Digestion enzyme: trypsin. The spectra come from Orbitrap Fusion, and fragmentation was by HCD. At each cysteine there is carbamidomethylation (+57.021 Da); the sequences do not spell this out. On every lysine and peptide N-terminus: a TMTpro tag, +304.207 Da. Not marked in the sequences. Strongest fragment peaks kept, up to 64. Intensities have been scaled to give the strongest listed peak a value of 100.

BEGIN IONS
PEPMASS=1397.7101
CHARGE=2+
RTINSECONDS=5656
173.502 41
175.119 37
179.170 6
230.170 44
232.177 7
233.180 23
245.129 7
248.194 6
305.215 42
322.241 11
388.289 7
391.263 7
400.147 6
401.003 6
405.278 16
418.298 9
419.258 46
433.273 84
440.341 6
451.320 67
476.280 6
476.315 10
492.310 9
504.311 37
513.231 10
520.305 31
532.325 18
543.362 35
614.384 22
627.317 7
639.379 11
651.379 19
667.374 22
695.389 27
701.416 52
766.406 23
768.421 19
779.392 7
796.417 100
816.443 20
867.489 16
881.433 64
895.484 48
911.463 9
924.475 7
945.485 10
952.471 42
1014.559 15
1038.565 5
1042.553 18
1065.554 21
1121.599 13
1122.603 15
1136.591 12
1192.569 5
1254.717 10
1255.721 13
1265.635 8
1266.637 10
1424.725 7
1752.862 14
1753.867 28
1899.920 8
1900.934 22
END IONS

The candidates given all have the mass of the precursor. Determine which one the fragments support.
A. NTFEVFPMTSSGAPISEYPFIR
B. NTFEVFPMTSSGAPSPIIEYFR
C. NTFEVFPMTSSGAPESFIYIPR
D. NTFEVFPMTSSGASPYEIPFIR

Option: A; peptide: NTFEVFPMTSSGAPISEYPFIR.

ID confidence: 0.99
Marked peaks:
* 796.42 = b4
* 895.48 = b5
* 419.26 = b1
* 305.22 = cleaved tag
* 175.12 = y1
* 520.31 = b2
* 1753.87 = y16 13C
* 695.39 = y5
* 667.37 = b3
* 768.42 = a4
* 1042.55 = b6
* 532.33 = y4
* 867.49 = a5
* 1014.56 = a6
* 1122.60 = y9 13C
* 1752.86 = y16
* 1121.60 = y9
* 639.38 = a3
* 492.31 = a2
* 911.46 = y7
* 1899.92 = y17
* 391.26 = a1
* 779.39 = b4-NH3